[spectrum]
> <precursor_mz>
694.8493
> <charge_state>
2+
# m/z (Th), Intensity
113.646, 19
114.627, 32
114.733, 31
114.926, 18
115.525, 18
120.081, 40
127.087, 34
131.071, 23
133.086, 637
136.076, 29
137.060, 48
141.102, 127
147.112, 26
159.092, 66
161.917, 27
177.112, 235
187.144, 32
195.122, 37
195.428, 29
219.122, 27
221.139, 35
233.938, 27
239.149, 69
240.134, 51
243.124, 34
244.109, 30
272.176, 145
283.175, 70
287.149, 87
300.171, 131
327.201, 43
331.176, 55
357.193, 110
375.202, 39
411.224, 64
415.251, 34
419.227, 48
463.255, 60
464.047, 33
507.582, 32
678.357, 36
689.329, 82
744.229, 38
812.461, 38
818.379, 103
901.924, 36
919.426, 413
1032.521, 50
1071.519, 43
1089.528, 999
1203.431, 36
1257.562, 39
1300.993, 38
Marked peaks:
* 1089.53 = y9
* 919.43 = y7
* 272.18 = a2
* 300.17 = b2
* 357.19 = b3
* 818.38 = y6
* 689.33 = y5
* 159.09 = immonium W
* 411.22 = y3
* 1071.52 = y9-H2O
* 120.08 = immonium F
* 244.11 = internal WG
Possible identities:
1) LWGLTEMFPER(+10.01) 0.99
Modified residues: a heavy SILAC label on R11 | Molecular formula: C58[13C]6H95N11[15N]4O17S | Cleavages seen: 6 of 10

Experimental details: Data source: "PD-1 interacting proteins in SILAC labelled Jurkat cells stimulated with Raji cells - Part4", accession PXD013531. Taxon: Homo sapiens. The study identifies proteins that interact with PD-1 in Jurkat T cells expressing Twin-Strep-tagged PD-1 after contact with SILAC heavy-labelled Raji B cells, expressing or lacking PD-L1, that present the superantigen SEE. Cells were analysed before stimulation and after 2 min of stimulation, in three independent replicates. Experimental condition: strain: Jurkat T cells with heavy-labelled Raji B cells; material: PD-1-OST affinity-purified complexes from cell lysate; extract: Strep-Tactin affinity purification. Digested with trypsin. MS instrument: Orbitrap Fusion Lumos. Where isotope peaks gave a fragment's charge, it was converted to its singly charged m/z.